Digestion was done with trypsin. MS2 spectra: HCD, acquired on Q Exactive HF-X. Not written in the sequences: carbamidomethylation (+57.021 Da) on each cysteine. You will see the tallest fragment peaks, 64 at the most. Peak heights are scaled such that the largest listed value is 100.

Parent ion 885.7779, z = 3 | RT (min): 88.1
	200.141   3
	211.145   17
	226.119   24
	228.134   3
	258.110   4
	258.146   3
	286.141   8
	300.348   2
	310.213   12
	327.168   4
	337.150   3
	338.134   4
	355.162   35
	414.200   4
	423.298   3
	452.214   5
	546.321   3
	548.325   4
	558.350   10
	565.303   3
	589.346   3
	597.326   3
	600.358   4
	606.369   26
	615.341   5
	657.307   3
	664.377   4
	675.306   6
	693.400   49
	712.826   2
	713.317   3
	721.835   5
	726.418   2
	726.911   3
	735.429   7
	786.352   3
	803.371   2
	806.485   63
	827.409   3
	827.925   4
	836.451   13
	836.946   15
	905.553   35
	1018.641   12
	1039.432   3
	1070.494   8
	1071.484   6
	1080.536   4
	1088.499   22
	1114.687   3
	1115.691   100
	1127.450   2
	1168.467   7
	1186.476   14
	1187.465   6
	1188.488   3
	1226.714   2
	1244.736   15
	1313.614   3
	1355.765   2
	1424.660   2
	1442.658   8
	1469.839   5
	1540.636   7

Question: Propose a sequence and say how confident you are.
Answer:
* DGIQK[Label:2H(4)]S[Phospho]PCSEPQEPLVISPINTR[Label:13C(6)] - 0.99

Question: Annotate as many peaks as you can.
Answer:
* 606.369 = y5
* 693.400 = y6
* 806.485 = y7
* 905.553 = y8
* 1018.641 = y9
* 1115.691 = y10
* 558.350 = y10++
* 1244.736 = y11
* 1469.839 = y13
* 735.429 = y13++
* 286.141 = b3
* 414.200 = b4
* 546.321 = b5
* 713.317 = b6
* 1186.476 = b10
* 1540.636 = b13
* 589.346 = y5-NH3
* 1226.714 = y11-H2O
* 1355.765 = y12-NH3
* 726.418 = y13-H2O++
* 726.911 = y13-NH3++
* 615.341 = b6-H3PO4
* 1039.432 = b9-H2O
* 1088.499 = b10-H3PO4
* 1168.467 = b10-H2O
* 1313.614 = b12-H3PO4
* 657.307 = b12-H3PO4++
* 1442.658 = b13-H3PO4
* 721.835 = b13-H3PO4++
* 258.146 = a3
* 200.141 = int. IN-CO
* 211.145 = int. PL
* 226.119 = int. PQ
* 228.134 = int. IN
* 258.110 = int. QE
* 310.213 = int. PLV
* 337.150 = int. EPQ-H2O
* 355.162 = int. EPQ
* 423.298 = int. PLVI
* 452.214 = int. PQEP
* 565.303 = int. PQEPL

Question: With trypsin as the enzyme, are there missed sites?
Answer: It has none.

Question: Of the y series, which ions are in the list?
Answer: y5, y6, y7, y8, y9, y10, y11 and y13.

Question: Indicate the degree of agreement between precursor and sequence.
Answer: The mass error is +3.7 ppm, as the calculated m/z is 885.7746.

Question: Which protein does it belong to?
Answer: DNA polymerase zeta catalytic subunit (REV3L, O60673), residues 2166 to 2188.